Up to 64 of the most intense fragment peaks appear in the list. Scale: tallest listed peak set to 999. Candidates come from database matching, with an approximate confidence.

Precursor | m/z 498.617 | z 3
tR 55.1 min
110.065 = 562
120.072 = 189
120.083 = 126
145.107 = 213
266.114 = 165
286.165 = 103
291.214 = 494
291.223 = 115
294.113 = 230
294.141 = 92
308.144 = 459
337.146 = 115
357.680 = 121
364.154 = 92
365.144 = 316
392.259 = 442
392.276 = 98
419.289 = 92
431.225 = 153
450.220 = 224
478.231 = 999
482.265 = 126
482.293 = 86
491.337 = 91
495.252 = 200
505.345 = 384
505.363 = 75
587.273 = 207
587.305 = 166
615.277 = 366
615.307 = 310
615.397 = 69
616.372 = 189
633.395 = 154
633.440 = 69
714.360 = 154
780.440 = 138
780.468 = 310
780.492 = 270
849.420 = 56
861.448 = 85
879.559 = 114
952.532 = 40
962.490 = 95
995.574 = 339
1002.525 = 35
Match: [iTRAQ4plex]-C[Methylthio]ALHVFQLTK[iTRAQ4plex] 0.99
Mods: an iTRAQ 4-plex tag on the N-terminus, methylthio (MMTS) blocking on C1 and an iTRAQ 4-plex tag on K10
Formula: C62[13C]6H112N16[15N]2O15S2
Monoisotopic mass: 1492.8138 Da
Intensity explained: 57%
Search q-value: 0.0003
Annotation:
m/z 120.083: imm F
m/z 145.107: cleaved tag
m/z 266.114: a1
m/z 291.214: y1
m/z 308.144: b4++
m/z 337.146: a2
m/z 357.680: b5++
m/z 365.144: b2
m/z 392.259: y2
m/z 478.231: b3
m/z 495.252: b7++
m/z 505.345: y3
m/z 615.277: b4
m/z 615.397: y4-H2O
m/z 616.372: y4-NH3
m/z 633.395: y4
m/z 714.360: b5
m/z 780.468: y5
m/z 879.559: y6

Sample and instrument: This sample is of Arabidopsis thaliana origin. The study searched for proteins downstream of the ubiquitin-conjugating enzyme PHO2 in Arabidopsis roots. It used iTRAQ-labelled quantitative membrane proteomics, comparing wild type and the pho2 mutant under two phosphate growth conditions, with SCX-fractionated replicate sets. Sample details: material: root; fraction: SCX fraction 48. Digestion was done with trypsin. The experiment used TripleTOF 5600 as its mass spectrometer.